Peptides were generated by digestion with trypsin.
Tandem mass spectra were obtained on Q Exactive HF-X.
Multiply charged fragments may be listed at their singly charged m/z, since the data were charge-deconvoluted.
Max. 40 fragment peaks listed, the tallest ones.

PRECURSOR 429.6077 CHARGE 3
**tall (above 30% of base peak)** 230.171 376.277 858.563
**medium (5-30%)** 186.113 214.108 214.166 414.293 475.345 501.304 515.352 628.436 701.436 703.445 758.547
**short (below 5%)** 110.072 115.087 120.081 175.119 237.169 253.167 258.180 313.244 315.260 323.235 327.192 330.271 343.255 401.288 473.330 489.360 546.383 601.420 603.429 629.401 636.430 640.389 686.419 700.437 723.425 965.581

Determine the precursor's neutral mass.
M = (m/z − 1.00728) × 3 = 1285.801 Da.

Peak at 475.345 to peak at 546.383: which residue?
The interval measures 71.038 and matches alanine (A), residue mass 71.037.

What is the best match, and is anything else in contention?
(+229.16)-IAPETAVK(+229.16) (confidence 99%)

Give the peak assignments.
tag ion at 230.171 | a1 at 315.260 | b1 at 343.255 | y1 at 376.277 | b2 at 414.293 | y2 at 475.345 | y3 at 546.383 | b4 at 640.389 | b5-H2O at 723.425

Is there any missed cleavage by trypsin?
Missed cleavages: none.